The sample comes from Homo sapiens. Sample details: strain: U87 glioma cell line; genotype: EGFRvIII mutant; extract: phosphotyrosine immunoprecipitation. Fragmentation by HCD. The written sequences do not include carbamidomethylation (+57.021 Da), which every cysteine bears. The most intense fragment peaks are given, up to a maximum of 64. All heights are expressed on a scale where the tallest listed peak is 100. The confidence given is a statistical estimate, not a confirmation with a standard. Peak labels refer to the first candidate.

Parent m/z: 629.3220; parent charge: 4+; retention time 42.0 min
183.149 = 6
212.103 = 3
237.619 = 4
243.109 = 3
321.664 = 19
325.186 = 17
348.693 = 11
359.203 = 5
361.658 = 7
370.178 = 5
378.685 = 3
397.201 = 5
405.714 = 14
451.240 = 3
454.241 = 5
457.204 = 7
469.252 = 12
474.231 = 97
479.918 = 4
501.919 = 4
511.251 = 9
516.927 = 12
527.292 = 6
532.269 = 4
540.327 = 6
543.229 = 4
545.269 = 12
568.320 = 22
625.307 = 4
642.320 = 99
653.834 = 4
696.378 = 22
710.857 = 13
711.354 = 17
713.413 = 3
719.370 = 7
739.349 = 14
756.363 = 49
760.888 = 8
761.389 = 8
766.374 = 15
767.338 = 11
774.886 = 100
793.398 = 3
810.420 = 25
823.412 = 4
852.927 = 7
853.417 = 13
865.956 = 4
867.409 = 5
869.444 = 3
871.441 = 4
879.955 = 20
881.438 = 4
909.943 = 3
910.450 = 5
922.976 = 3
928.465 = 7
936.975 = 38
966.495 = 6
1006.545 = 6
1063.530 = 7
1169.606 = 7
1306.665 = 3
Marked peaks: 774.886 b14++; 642.320 y6; 474.231 y4; 756.363 y7; 936.975 b17++; 810.420 b8; 568.320 b6; 696.378 b7; 879.955 b16++; 321.664 y6++; 711.354 b13++ 13C; 325.186 internal PLN; 766.374 b14-NH3++; 739.349 internal PVYHNQ; 405.714 b8++; 710.857 b13++; 545.269 y5; 469.252 b5; 516.927 b14+++; 348.693 b7++; 1169.606 b11; 852.927 y15++; 457.204 y4-NH3; 928.465 b17-NH3++; 966.495 y9; 1006.545 b10; 540.327 a6; 454.241 b9++; 397.201 b8-NH3++; 910.450 y16++ 13C; 871.441 b16-NH3++; 543.229 internal YHNQ; 653.834 b12++; 237.619 y4++; 823.412 b15++; 378.685 y7++; 243.109 internal QN; 212.103 internal NP; 869.444 y8; 451.240 b5-H2O; 1306.665 b12; 909.943 y16++; 793.398 b8-NH3
Top candidate: RPAGSVQNPVYHNQPLNPAPSRD (prob. 0.99)
Modified residues: none; Molecular formula: C108H168N36O34; Explained intensity: 85%; Protein: Epidermal growth factor receptor (EGFR, P00533); Observed mass: 2513.259 Da